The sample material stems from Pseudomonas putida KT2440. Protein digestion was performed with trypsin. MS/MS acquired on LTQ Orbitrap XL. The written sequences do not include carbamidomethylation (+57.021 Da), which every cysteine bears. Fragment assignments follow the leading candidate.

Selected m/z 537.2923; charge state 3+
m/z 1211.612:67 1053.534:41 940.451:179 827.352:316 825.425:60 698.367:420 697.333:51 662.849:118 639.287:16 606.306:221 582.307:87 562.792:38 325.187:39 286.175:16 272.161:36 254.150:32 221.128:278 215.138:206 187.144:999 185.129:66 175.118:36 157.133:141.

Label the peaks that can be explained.
157.13 [int LA-CO] | 175.12 [y1] | 185.13 [int LA] | 187.14 [a2] | 215.14 [b2] | 254.15 [int ALS-H2O] | 272.16 [int ALS] | 286.18 [b3] | 562.79 [y9²⁺] | 582.31 [y4] | 606.31 [y10²⁺] | 662.85 [y11²⁺] | 697.33 [y5] | 698.37 [y12²⁺] | 825.43 [y6] | 940.45 [y7] | 1053.53 [y8] | 1211.61 [y10]

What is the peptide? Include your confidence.
TLALSAIDKDYMLR
Certainty: 0.99

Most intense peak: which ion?
The signal at m/z 187.144 corresponds to a2, namely the first 2 residues (TL), charge 1+, minus CO.

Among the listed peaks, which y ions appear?
y1, y4, y5, y6, y7, y8, y9, y10, y11 and y12.